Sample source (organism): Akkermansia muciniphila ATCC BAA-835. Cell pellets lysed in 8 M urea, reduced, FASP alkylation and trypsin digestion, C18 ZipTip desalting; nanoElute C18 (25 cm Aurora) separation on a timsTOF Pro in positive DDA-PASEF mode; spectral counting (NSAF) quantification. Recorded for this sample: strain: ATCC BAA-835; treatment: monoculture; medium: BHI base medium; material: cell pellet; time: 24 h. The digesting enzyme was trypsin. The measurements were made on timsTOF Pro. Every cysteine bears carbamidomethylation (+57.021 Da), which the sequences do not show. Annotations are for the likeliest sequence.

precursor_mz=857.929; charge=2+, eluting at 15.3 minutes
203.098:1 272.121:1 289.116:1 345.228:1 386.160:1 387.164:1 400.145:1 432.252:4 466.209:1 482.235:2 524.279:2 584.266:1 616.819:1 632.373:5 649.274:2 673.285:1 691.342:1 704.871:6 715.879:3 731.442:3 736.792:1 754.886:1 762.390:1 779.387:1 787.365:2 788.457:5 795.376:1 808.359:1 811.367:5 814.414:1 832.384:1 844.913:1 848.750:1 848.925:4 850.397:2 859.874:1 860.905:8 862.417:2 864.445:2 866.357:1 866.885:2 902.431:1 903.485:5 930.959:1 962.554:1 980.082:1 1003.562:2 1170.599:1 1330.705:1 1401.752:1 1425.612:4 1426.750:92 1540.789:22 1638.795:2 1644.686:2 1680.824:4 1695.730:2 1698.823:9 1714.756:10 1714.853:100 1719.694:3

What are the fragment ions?
  345.228 y(3)
  432.252 y(4)
  632.373 y(6)
  731.442 y(7)
  788.457 y(8)
  903.485 y(9)
  616.819 y(12) 2+
  1426.750 y(14)
  1540.789 y(15)
  814.414 y(16) 2+
  289.116 b(3)
  386.160 b(4)
  584.266 b(6)
  704.871 y(14)-H2O 2+
  762.390 y(15)-NH3 2+
  848.925 p-H2O 2+
  1714.853 p
  272.121 int(VDG)

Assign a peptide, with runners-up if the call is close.
SSNPPTEVDGVTVSGIR
Posterior probability: 0.99
Also possible: none